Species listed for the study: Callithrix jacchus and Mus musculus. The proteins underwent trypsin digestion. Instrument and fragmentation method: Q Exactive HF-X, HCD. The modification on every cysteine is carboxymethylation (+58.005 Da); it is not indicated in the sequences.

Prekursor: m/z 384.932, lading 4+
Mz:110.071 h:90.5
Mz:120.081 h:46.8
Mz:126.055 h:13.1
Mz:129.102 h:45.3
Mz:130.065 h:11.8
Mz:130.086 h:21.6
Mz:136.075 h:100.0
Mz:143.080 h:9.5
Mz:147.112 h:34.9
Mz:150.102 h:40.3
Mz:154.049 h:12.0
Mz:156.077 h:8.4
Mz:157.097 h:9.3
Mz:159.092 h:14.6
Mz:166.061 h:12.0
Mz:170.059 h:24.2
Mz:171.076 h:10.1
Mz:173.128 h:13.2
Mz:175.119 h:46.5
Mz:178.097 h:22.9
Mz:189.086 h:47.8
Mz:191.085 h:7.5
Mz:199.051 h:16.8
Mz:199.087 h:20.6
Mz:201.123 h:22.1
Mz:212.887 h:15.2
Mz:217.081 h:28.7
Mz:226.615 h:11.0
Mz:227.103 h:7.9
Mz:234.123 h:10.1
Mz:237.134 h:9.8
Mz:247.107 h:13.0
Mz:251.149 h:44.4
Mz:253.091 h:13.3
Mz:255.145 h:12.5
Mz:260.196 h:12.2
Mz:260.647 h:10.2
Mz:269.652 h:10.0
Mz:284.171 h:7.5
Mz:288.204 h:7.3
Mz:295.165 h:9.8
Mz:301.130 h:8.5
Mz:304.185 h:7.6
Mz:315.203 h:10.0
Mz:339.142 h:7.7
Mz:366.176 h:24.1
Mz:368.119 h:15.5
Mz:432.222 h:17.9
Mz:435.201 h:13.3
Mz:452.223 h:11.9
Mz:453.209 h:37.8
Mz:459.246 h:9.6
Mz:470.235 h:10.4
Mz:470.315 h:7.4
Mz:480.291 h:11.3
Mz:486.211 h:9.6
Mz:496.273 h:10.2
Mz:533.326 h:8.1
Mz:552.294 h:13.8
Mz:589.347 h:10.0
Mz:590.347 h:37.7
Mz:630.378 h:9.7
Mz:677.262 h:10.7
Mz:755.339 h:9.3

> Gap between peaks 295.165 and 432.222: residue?
The interval measures 137.057 and matches histidine (H), residue mass 137.059.

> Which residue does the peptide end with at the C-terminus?
It is leucine or isoleucine (L/I).

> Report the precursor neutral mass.
Subtract 1.00728 from the m/z and multiply the result by 4: 1535.699 Da.

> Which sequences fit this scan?
* LHDSISEEGHHYL (confidence 99%)

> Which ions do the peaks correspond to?
295.165: y2
432.222: y3
755.339: y6
486.211: y8²⁺
251.149: b2
366.176: b3
453.209: b4
435.201: b4-H2O
110.071: immonium H
136.075: immonium Y

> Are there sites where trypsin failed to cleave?
No, none.

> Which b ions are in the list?
b2, b3 and b4.